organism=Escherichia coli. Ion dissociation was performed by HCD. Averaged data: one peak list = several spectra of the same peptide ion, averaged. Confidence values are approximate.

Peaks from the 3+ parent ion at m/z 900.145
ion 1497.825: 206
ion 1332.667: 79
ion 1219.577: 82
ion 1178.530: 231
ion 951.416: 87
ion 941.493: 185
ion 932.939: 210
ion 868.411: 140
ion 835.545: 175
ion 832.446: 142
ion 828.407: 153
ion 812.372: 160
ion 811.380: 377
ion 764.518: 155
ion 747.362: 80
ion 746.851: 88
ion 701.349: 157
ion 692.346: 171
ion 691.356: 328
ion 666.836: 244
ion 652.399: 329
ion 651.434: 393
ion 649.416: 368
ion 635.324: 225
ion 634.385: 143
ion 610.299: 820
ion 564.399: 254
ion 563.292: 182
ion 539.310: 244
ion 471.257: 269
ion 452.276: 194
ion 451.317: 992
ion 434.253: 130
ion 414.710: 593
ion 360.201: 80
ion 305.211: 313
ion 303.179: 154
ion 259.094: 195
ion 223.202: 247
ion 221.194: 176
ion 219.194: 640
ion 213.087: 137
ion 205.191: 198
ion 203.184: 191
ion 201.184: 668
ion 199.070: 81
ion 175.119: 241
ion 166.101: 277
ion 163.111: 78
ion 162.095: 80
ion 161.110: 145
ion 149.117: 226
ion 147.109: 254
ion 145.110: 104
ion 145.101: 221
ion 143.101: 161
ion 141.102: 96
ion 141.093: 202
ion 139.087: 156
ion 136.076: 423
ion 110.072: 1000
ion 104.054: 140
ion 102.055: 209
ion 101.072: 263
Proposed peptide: [iTRAQ8plex]-EEQHLYDLC[Carbamidomethyl]ELEALSLK[iTRAQ8plex], probability 0.99
Modified residues: an iTRAQ 8-plex tag on the N-terminus, carbamidomethylation on C9 and an iTRAQ 8-plex tag on K17 | Formula: C105[13C]14H192N28[15N]2O38S | Calculated mass: 2697.4145 Da | Matched intensity: 49% | Backbone bonds with an ion: 14 of 16 | Source protein: NAD(P)H-flavin reductase (fre, P0AEN1)
Ion assignments:
101.072	Imm-Q
102.055	Imm-E
110.072	Imm-H
136.076	Imm-Y
305.211	tag ion
414.710	b_4 2+
434.253	b_1
451.317	y_1
471.257	b_5 2+
563.292	b_2
564.399	y_2
610.299	b_7 2+
651.434	y_3
666.836	b_8 2+
691.356	b_3
746.851	b_9 2+
747.362	b_9 2+ isotope
764.518	y_4
811.380	b_10 2+
828.407	b_4
835.545	y_5
941.493	b_5
1219.577	b_7
1332.667	b_8